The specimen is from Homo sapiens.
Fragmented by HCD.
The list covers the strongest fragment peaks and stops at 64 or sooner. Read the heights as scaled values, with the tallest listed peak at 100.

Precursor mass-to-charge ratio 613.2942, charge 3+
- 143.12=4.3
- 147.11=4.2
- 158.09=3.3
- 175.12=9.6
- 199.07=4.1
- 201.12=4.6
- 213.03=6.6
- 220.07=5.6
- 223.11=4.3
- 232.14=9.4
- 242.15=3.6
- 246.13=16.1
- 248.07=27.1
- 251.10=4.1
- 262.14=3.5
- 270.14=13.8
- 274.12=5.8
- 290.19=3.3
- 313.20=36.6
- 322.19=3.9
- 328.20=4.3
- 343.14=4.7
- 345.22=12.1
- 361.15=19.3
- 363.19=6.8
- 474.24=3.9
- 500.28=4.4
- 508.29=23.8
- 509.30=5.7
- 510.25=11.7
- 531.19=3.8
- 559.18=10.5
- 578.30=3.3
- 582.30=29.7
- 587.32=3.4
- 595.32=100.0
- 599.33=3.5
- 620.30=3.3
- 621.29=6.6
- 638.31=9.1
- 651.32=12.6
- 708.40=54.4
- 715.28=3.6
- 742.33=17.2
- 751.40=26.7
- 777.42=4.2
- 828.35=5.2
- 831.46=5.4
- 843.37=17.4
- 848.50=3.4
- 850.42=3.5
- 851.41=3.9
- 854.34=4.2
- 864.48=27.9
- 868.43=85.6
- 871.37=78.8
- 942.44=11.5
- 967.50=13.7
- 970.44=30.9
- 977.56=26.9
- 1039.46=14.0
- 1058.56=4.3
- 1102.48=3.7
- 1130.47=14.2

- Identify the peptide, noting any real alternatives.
  (carb)-LRPGDC(cam)EVC(cam)ISYLGR (99%)

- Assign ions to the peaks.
  175.12  y_1 +R
232.14  y_2 +G
345.22  y_3 +L
508.29  y_4 +Y
595.32  y_5 +S
708.40  y_6 +I
868.43  y_7 +C(cam)
967.50  y_8 +V
313.20  b_2 +(carb)-LR
582.30  b_5 +PGD
742.33  b_6 +C(cam)
871.37  b_7 +E
970.44  b_8 +V
1130.47  b_9 +C(cam)
158.09  y_1-NH3
328.20  y_3-NH3
578.30  y_5-NH3
850.42  y_7-H2O
851.41  y_7-NH3
854.34  b_7-NH3
843.37  a_7
942.44  a_8
1102.48  a_9
201.12  int. IS
223.11  int. SY-CO
246.13  int. C(cam)I-CO
251.10  int. SY
274.12  int. C(cam)I
559.18  int. PGDC(cam)E
Likely co-fragmented peptide: SC(cam)LLLQFTDK/2 at m/z 612.82, with y_1 147.11, b_2 248.07, y_2 262.14, b_3 361.15, y_3 363.19, y_4 510.25, b_5 587.32, y_5 638.31, y_6 751.40, y_7 864.48, y_8 977.56